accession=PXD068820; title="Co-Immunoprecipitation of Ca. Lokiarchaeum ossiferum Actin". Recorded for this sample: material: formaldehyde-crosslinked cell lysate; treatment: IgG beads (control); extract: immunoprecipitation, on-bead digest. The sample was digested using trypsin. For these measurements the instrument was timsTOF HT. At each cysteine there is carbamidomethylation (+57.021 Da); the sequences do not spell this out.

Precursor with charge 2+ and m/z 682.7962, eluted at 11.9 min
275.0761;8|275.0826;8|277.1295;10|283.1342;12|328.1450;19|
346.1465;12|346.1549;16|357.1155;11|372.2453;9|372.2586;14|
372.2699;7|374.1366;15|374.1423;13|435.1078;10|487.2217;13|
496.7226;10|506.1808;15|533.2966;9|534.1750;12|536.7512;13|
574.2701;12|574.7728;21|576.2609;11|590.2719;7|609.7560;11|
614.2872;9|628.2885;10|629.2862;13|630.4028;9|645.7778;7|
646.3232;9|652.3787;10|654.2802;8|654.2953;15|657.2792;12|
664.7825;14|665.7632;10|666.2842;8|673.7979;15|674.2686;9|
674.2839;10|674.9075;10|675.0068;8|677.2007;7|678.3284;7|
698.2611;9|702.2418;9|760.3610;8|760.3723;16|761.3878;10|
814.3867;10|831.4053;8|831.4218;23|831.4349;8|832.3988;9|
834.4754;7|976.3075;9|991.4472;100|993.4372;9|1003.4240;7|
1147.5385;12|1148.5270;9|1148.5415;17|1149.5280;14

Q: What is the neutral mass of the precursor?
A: With 1.00728 as the proton mass, (m/z − 1.00728) × 2 = 1363.578 Da.

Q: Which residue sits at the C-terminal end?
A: Residue: lysine (K).

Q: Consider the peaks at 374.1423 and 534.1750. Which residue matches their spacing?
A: The residue matching the gap of 160.0327 is cysteine (C) with carbamidomethylation, residue mass 160.0306.

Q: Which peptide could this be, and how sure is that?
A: GCGVCANNCPKK
Confidence: near certain, 99%
Alternative assignments: nothing close

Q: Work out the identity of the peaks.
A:
m/z 991.4472: y8
m/z 831.4218: y7
m/z 1148.5415: y10 M+1
m/z 346.1549: a4
m/z 760.3723: y6
m/z 673.7979: precursor-H2O 2+
m/z 506.1808: a5
m/z 372.2586: y3
m/z 374.1423: b4
m/z 574.2701: y10 2+
m/z 1147.5385: y10
m/z 534.1750: b5
m/z 609.7560: b11 2+
m/z 814.3867: y7-NH3
m/z 674.2839: precursor-NH3 2+
m/z 976.3075: b9-NH3
m/z 646.3232: y5
m/z 702.2418: b7-NH3
m/z 275.0826: b3
m/z 654.2802: y11 2+
m/z 645.7778: y11-NH3 2+

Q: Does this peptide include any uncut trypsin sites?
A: 1 found, after K11.

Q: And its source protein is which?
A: Ion-translocating oxidoreductase complex subunit B (NEF87_002420, A0ABY6HRK4), residues 92 to 103.

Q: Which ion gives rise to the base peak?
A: The annotation at m/z 991.4472 is y8, which stands for the last 8 residues (CANNCPKK), charge 1+.